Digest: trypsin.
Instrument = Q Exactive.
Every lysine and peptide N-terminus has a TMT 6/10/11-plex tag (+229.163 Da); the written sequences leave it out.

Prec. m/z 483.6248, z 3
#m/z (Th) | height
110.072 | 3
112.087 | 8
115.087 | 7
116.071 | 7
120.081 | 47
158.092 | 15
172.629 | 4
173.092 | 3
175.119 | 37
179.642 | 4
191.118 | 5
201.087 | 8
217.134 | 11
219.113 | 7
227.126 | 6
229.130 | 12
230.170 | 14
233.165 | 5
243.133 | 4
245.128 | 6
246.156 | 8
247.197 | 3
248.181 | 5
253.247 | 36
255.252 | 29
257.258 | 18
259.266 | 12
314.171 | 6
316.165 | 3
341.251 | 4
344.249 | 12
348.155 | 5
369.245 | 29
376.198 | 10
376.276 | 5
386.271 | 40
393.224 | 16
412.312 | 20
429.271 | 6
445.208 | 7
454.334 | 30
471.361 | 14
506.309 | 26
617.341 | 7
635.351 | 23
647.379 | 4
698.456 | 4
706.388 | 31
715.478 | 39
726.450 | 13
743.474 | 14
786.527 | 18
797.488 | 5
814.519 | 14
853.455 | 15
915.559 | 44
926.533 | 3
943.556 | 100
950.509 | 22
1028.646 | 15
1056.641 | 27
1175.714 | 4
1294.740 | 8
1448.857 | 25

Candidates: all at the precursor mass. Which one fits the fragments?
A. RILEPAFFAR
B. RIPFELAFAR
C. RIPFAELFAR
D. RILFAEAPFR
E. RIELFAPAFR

Candidate C.

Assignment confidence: 0.99
Annotated peaks: 112.09 R-NH3 immonium, 120.08 F immonium, 158.09 y1-NH3, 173.09 AE-CO internal, 175.12 y1, 191.12 FA-CO internal, 201.09 AE internal, 217.13 PF-CO internal, 219.11 FA internal, 229.13 y2-NH3, 230.17 whole tag, 243.13 EL internal, 245.13 PF internal, 246.16 y2, 314.17 AEL internal, 316.17 PFA internal, 348.16 FAE internal, 376.20 y3-NH3, 386.27 b1, 393.22 y3, 445.21 PFAE internal, 471.36 a2, 506.31 y4, 617.34 y5-H2O, 635.35 y5, 706.39 y6, 715.48 a4, 726.45 b4-NH3, 743.47 b4, 797.49 b5-NH3, 814.52 b5, 853.46 y7, 915.56 a6, 926.53 b6-NH3, 943.56 b6, 950.51 y8, 1028.65 a7, 1056.64 b7, 1448.86 p